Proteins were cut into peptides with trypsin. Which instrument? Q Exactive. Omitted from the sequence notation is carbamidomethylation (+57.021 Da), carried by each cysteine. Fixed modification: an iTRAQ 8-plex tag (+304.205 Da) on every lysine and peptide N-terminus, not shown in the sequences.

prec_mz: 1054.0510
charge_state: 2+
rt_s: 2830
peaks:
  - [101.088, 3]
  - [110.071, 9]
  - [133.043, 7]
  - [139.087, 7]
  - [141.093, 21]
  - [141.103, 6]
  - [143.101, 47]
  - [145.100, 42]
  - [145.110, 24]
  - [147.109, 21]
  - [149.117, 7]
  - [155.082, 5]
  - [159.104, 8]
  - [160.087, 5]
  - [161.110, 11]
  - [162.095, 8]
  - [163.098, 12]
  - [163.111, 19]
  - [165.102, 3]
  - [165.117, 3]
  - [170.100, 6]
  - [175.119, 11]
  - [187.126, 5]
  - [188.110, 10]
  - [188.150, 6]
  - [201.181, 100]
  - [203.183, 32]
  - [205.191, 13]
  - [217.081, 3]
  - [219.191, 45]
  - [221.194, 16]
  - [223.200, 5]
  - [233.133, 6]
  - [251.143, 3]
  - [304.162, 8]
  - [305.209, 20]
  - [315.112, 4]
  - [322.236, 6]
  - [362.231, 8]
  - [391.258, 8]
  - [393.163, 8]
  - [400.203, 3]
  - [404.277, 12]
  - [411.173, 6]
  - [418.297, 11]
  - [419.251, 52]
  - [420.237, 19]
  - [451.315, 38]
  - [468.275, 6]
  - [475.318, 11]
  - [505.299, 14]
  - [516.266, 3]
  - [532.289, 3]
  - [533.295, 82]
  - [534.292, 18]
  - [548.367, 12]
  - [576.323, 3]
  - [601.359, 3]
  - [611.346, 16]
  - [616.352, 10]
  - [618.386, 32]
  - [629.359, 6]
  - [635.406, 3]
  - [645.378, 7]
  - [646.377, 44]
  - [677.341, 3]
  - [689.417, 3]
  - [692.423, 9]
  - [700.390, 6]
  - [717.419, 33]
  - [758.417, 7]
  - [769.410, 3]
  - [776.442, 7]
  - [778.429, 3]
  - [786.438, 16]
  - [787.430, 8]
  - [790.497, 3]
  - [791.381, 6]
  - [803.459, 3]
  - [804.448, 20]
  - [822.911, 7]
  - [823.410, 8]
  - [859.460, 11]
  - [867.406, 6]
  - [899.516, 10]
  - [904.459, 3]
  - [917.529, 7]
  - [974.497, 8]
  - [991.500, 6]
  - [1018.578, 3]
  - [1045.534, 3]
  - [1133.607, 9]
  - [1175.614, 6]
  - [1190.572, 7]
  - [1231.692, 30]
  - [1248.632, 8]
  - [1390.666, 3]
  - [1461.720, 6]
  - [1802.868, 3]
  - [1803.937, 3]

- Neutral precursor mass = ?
  Applying (m/z − 1.00728) × 2 yields 2106.087 Da.

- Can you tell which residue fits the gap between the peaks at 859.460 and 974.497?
  Gap of 115.037 observed, consistent with residue mass 115.027 for aspartate (D).

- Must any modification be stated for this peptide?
  None to report.

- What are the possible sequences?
  NNIASITDDTFCK (prob. 0.99)

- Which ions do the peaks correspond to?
  533.30 is b2, 419.25 is b1, 646.38 is b3, 451.32 is y1, 717.42 is b4, 618.39 is a3, 305.21 is tag ion, 804.45 is b5, 611.35 is y2, 786.44 is b5-H2O, 505.30 is a2, 859.46 is y4, 899.52 is b6-H2O, 1133.61 is b8, 1248.63 is b9, 787.43 is b5-NH3, 974.50 is y5, 391.26 is a1, 917.53 is b6, 133.04 is Imm-C(cam), 758.42 is y3, 1190.57 is y7, 629.36 is b3-NH3, 700.39 is b4-NH3, 1461.72 is y10, 516.27 is b2-NH3, 1390.67 is y9, 689.42 is a4, 1018.58 is b7, 1045.53 is precursor-NH3^2

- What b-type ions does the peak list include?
  b1, b2, b3, b4, b5, b6, b7, b8 and b9.

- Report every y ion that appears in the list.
  y1, y2, y3, y4, y5, y7, y9 and y10.